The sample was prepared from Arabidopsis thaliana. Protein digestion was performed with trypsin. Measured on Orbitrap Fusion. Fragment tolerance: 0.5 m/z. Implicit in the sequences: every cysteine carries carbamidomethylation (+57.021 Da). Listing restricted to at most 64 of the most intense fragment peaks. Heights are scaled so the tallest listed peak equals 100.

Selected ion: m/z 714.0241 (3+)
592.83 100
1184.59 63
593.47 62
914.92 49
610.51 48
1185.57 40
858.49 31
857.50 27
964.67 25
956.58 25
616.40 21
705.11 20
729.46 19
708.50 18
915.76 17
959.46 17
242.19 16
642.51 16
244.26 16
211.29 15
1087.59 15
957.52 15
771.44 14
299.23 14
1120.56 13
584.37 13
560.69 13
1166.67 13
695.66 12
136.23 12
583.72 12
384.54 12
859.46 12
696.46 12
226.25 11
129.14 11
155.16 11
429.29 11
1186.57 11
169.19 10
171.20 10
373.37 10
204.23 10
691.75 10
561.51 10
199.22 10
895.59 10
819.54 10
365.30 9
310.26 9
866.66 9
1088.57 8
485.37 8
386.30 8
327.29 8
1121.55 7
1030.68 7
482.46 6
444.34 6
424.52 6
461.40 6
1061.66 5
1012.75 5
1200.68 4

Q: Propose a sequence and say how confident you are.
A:
* VAQWMLQVPGATSYM[Oxidation]GSIGK (0.99)

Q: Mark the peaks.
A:
  129.14 y1-H2O+
  136.23 imm. Y
  171.20 b2+
  204.23 y2+
  299.23 b3+
  444.34 y5-NH3+
  461.40 y5+
  485.37 b4+
  592.83 y12++
  616.40 b5+
  642.51 y13++
  729.46 b6+
  771.44 y7+
  819.54 y16-H2O++
  857.50 b7+
  858.49 y8+
  859.46 y8+ isotope
  956.58 b8+
  957.52 b8+ isotope
  959.46 y9+
  1030.68 y10+
  1087.59 y11+
  1088.57 y11+ isotope
  1184.59 y12+
  1185.57 y12+ isotope

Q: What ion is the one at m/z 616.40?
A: The peak at m/z 616.40 is the ion b5+, which here means the first 5 residues (VAQWM), charge 1+.

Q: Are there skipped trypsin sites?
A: Zero missed sites.

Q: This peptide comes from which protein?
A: Adenosine kinase 1 (ADK1, Q9SF85), residues 73 to 92; the same sequence is also encoded elsewhere (other genes: 1).